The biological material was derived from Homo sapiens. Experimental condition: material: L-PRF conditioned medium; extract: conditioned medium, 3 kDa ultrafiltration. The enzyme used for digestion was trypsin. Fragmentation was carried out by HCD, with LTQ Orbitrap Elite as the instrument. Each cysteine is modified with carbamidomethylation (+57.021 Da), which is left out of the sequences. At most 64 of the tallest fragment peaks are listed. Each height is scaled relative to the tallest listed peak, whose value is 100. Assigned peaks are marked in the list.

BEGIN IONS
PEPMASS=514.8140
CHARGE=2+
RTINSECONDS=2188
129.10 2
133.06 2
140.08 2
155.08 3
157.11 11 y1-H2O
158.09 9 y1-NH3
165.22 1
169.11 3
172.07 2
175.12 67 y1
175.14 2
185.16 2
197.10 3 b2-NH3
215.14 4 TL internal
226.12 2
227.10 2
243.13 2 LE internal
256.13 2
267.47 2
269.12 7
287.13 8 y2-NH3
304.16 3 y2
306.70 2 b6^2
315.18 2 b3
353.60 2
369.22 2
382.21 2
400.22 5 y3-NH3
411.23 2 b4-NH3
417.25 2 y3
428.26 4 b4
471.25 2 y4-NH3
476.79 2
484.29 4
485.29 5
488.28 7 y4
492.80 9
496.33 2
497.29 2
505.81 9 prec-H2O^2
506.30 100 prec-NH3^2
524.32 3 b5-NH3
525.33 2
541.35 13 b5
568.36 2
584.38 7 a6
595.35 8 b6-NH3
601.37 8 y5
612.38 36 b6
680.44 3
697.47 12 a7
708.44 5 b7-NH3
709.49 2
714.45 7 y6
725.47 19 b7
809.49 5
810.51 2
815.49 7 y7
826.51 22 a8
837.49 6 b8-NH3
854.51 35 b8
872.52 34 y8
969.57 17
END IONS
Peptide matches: {"RGTLLALER": "99%"}
Modified residues: none | Calculated monoisotopic mass: 1027.6138 Da | Precursor error: -0.4 ppm | Share of listed intensity explained: 83% | Protein match: Thrombospondin-1 (THBS1, P07996) | Termini: one end was not made by the enzyme